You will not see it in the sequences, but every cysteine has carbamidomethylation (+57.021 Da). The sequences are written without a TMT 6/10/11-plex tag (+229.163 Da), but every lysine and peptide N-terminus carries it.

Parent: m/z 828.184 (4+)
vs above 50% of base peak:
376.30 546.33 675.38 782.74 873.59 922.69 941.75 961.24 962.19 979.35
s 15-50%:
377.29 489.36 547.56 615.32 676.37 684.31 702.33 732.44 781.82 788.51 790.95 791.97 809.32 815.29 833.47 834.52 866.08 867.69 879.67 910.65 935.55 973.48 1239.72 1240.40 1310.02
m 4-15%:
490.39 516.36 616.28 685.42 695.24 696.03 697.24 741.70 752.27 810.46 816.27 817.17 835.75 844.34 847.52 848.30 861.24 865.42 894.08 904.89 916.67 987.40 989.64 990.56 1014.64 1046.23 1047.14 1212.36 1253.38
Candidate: SGAAVSMPGMM[+15.9949]DTVLNLGLNDTTIEGLK (0.50); SGAAVSMPGM[+15.9949]MDTVLNLGLNDTTIEGLK (0.45)
Organism: Paratrimastix pyriformis
Measured neutral mass: 3308.707 Da
Identified fragments, taking the likeliest candidate: {"376.30": "y1", "377.29": "y1 isotope", "489.36": "y2", "490.39": "y2 isotope", "516.36": "b4", "546.33": "y3", "615.32": "b5", "616.28": "b5 isotope", "675.38": "y4", "676.37": "y4 isotope", "702.33": "b6", "781.82": "b14-H2O^2+", "788.51": "y5", "790.95": "b14^2+", "833.47": "b7", "834.52": "b7 isotope", "847.52": "b15^2+", "865.42": "y14^2+", "904.89": "b16^2+", "961.24": "b17^2+", "987.40": "b9", "989.64": "b18^2+", "990.56": "y7", "1046.23": "b19^2+"}

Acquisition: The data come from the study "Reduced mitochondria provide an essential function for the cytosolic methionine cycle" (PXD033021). The specimen is from Paratrimastix pyriformis. Conditions of this sample: material: cells; tmt channels: differential centrifugation subcellular fractions (LOPIT). The enzyme used for digestion was trypsin. Recorded with CID fragmentation (instrument: Orbitrap Fusion). The fragment scans are low resolution (about ±0.5 m/z).